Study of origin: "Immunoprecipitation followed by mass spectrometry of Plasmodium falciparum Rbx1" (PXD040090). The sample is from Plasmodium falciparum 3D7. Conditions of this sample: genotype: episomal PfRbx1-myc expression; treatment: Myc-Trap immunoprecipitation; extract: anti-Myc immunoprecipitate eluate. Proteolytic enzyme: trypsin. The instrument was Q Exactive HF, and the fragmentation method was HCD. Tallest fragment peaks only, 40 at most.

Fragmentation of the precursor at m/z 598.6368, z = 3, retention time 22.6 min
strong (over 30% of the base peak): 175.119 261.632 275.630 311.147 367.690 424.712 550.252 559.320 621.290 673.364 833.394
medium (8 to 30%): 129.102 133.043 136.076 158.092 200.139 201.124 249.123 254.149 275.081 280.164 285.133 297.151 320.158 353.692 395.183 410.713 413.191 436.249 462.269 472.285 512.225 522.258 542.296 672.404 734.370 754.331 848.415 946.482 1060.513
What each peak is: 175.12 y1; 462.27 y4; 559.32 y5; 280.16 y5++; 673.36 y6; 833.39 y7; 946.48 y8; 1060.51 y9; 285.13 b2; 413.19 b3; 550.25 b4; 275.63 b4++; 621.29 b5; 311.15 b5++; 734.37 b6; 367.69 b6++; 848.42 b7; 424.71 b7++; 158.09 y1-NH3; 542.30 y5-NH3; 522.26 y9-NH3++; 395.18 b3-H2O; 201.12 SL internal; 275.08 C(+57.02)N internal; 133.04 immonium C(cam)
Sequence: HFQHALNIC(+57.02)NPSSLR
Match probability: 0.99
Molecular formula: C77H120N26O22S | Calculated monoisotopic mass: 1792.8791 Da | Share of listed intensity explained: 76% | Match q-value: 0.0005 | Neutral mass: 1792.889 Da | Residues the ladder does not order: H1-F2, S12-L14